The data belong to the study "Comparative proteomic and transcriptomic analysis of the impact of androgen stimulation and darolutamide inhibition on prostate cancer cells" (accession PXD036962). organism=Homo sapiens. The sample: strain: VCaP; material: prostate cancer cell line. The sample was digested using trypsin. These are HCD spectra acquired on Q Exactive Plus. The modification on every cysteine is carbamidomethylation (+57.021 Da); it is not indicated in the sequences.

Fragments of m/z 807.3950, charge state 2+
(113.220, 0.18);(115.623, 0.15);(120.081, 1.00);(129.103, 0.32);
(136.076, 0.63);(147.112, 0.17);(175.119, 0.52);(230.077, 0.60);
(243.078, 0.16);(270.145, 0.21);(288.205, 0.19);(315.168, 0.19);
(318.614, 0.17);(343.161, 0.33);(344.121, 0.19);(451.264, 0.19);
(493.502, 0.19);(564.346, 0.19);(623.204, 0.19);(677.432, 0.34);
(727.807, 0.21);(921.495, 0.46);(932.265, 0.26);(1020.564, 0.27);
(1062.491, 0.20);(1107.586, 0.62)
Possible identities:
1. NDNYSVEDLLYIR	secure
Modified residues: none | Elemental formula: C71H108N18O25 | Theoretical neutral mass: 1612.7733 Da | Precursor mass error: +1.3 ppm | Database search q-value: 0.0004 | Organism: Homo sapiens
Peaks accounted for: y1 at 175.119 | y2 at 288.205 | y3 at 451.264 | y4 at 564.346 | y5 at 677.432 | y7 at 921.495 | y8 at 1020.564 | y9 at 1107.586 | b2 at 230.077 | b3 at 344.121 | Y immonium at 136.076